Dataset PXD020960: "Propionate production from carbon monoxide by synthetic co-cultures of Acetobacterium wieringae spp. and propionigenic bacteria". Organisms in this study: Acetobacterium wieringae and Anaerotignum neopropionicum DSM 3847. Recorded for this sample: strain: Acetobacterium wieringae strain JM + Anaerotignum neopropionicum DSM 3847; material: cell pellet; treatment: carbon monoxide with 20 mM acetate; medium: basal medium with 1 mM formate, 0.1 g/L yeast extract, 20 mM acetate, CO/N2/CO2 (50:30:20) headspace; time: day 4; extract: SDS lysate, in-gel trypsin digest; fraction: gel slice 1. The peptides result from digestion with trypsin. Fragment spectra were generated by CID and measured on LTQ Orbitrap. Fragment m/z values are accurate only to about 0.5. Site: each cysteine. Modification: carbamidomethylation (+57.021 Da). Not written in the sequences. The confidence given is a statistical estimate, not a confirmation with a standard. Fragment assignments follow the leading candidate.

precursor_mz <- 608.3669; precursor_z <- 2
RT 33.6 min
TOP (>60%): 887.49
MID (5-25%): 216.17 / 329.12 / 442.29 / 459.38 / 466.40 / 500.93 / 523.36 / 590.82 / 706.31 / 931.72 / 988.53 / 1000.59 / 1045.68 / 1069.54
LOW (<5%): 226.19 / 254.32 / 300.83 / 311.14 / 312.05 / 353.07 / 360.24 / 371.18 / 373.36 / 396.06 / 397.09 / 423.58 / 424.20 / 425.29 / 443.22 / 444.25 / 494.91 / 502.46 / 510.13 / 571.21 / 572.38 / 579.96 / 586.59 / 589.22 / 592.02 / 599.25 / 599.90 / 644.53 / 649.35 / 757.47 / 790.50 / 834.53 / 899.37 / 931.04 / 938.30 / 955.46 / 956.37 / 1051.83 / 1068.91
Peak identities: 360.24 is y3 +VNK, 459.38 is y4 +V, 790.50 is y7 +AFI, 887.49 is y8 +P, 1000.59 is y9 +I, 500.93 is y9++, 216.17 is b2 +TN, 329.12 is b3 +I, 757.47 is b7, 955.46 is b9 +VV, 1069.54 is b10 +N, 442.29 is y4-NH3, 311.14 is b3-H2O, 599.25 is parent-H2O++, 443.22 is y4-NH3 13C, 956.37 is b9 13C
Peptide call: TNIPAFIVVNK (0.90)
Elemental formula: C57H94N14O15; Monoisotopic mass: 1214.7023 Da; Share of listed intensity explained: 60%; Bonds covered: 7 of 10; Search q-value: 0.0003; Precursor neutral mass: 1214.719 Da